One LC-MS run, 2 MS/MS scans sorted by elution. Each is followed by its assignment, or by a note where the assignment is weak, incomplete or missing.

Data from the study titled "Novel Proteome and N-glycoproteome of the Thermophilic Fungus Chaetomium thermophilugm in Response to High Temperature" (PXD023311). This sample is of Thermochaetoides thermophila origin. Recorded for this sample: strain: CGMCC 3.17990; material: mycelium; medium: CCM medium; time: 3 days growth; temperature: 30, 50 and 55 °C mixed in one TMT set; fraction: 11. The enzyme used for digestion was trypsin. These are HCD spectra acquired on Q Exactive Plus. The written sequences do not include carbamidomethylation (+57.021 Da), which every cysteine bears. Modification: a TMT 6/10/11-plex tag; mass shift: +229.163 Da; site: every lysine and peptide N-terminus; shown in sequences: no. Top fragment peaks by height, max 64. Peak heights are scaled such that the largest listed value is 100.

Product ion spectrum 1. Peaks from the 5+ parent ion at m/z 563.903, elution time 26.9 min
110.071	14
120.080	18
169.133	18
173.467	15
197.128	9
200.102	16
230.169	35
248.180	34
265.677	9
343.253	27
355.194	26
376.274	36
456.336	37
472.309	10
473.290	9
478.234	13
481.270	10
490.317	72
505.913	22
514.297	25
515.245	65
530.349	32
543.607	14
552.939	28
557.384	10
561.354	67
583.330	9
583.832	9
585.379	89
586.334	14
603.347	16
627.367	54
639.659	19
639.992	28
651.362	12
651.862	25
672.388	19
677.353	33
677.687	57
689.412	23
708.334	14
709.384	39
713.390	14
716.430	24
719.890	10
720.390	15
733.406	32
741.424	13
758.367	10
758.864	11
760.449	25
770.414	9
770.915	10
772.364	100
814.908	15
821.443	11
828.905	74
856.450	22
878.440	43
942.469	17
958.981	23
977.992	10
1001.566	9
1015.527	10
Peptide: NHLDPWHN[Deamidated]GNQLVQAVAQANK picked at isotope +2 - moderate; alternatively NHLDPWHNGN[Deamidated]QLVQAVAQANK picked at isotope +2 - very weak
From protein: Beta-glucosidase cel3A (CTHT_0064940, G0SG40) | Residues: 477-497 | Precursor neutral mass: 2814.479 Da (M+2 peak)
What each peak is, assuming the first:
mz,ion
110.071,imm. H
200.102,int QA
230.169,intact tag
355.194,b4^2
376.274,y1
472.309,y2-H2O
473.290,y2-NH3
481.270,b2
490.317,y2
515.245,b11^3
552.939,b12^3
561.354,y3
627.367,y10-NH3^2
672.388,y4-NH3
689.412,y4
708.334,b10^2
709.384,b4
760.449,y5
772.364,b11^2
828.905,b12^2
878.440,b13^2
942.469,b14^2
977.992,b15^2

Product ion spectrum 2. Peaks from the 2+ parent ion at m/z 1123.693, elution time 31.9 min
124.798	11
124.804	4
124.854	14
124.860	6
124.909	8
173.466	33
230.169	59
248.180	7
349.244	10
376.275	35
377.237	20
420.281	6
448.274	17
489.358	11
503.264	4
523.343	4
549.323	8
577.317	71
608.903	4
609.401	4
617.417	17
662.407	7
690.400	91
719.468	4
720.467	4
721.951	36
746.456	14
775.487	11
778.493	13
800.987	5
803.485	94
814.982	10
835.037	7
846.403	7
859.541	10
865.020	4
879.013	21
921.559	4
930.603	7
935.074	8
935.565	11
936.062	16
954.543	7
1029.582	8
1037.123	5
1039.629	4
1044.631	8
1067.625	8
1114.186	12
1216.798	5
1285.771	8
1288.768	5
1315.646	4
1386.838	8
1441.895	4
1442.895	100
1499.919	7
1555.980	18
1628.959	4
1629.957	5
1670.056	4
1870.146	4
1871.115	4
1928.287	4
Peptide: FAELLPEKIEQIK picked at isotope +1 - very strong
Share of listed intensity explained: 78% | From protein: Citrate synthase (CTHT_0008530, G0S029) | Residues: 46-58 | Precursor neutral mass: 2245.371 Da (M+1 peak) | Residues whose order the peaks leave open: P6-E7
What each peak is:
mz,ion
230.169,intact tag
349.244,a1
376.275,y1
377.237,b1
420.281,a2
448.274,b2
489.358,y2
549.323,a3
577.317,b3
608.903,y6^2
609.401,y6^2 13C
617.417,y3
662.407,a4
690.400,b4
721.951,y8^2
746.456,y4
775.487,a5
778.493,y9^2
803.485,b5
814.982,b10^2
835.037,y10^2
859.541,y5
879.013,b11^2
935.074,y12^2
954.543,int PEKIEQ
1029.582,b7
1114.186,prec-H2O^2
1216.798,y6
1386.838,b8
1442.895,y8
1499.919,b9
1555.980,y9
1628.959,b10
1629.957,b10 13C